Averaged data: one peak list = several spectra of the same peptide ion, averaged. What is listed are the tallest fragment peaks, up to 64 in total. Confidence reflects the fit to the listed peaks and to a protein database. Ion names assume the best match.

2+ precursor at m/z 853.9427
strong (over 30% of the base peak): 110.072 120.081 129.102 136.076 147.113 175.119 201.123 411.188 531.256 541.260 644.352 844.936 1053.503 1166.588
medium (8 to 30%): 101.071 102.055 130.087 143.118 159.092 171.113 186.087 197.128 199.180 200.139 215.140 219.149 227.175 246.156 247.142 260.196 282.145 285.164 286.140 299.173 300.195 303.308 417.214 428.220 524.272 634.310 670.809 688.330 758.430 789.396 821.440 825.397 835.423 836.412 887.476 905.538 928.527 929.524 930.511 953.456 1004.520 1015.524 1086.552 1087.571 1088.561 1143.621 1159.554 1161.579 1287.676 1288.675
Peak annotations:
101.071 → a1
102.055 → immonium E
120.081 → immonium F
186.087 → b2
260.196 → y2
282.145 → b3-17
299.173 → b3
411.188 → b4-17
428.220 → b4
524.272 → b5-17
844.936 → parent-18^2+
1053.503 → y9
1159.554 → b10-17
1166.588 → y10
Assignment: QGLEIISQC(cam)FAEAKL (prob. 90%)
Modifications: carbamidomethylation on C9
Formula: C75H123N19O24S
Explained intensity: 25%
Bonds covered: 6 of 14
Order taken from the database: Q1-G2, S7-A13, K14-L15

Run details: Origin (species): Escherichia coli. Fragmentation = HCD.